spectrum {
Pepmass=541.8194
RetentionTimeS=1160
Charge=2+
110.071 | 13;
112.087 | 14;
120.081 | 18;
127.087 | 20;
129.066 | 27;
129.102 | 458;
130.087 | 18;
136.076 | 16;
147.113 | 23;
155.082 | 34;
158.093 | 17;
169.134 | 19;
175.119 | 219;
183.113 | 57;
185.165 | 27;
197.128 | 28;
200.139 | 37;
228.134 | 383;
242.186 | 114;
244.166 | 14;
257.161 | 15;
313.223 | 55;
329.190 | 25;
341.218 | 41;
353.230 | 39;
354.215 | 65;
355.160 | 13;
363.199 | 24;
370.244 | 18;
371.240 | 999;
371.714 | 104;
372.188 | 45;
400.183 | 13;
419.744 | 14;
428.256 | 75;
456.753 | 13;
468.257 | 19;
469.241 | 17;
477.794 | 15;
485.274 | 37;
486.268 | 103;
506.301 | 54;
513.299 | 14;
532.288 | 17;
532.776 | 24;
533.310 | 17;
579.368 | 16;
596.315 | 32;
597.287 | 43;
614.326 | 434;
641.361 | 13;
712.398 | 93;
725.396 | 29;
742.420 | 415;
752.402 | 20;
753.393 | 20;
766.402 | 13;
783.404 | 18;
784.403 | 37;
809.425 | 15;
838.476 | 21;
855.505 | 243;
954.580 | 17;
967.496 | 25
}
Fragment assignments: 175.119 [y(1) +R], 371.240 [y(3) +PV], 486.268 [y(4) +D], 614.326 [y(5) +Q], 742.420 [y(6) +K], 371.714 [y(6)²⁺], 855.505 [y(7) +L], 428.256 [y(7)²⁺], 954.580 [y(8) +V], 477.794 [y(8)²⁺], 506.301 [y(9)²⁺ +G], 129.066 [b(2) +AG], 228.134 [b(3) +V], 341.218 [b(4) +L], 712.398 [b(7) +KQD], 158.093 [y(1)-NH3], 257.161 [y(2)-NH3], 353.230 [y(3)-H2O], 354.215 [y(3)-NH3], 468.257 [y(4)-H2O], 469.241 [y(4)-NH3], 596.315 [y(5)-H2O], 725.396 [y(6)-NH3], 363.199 [y(6)-NH3²⁺], 838.476 [y(7)-NH3], 419.744 [y(7)-NH3²⁺], 200.139 [a(3)], 313.223 [a(4)], 533.310 [precursor-NH3²⁺], 169.134 [PV-CO internal], 197.128 [PV internal], 242.186 [LK internal], 370.244 [LKQ internal], 372.188 [KQD internal], 485.274 [LKQD internal], 112.087 [imm R-NH3]
Peptide call: AGVLKQDPVR
How sure: 99%
Molecular formula: C47H83N15O14
Bonds covered: 8 of 9

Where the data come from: Sample conditions: run type: standard. Fragmentation used: HCD. No biological sample was used; the peptides were synthesised.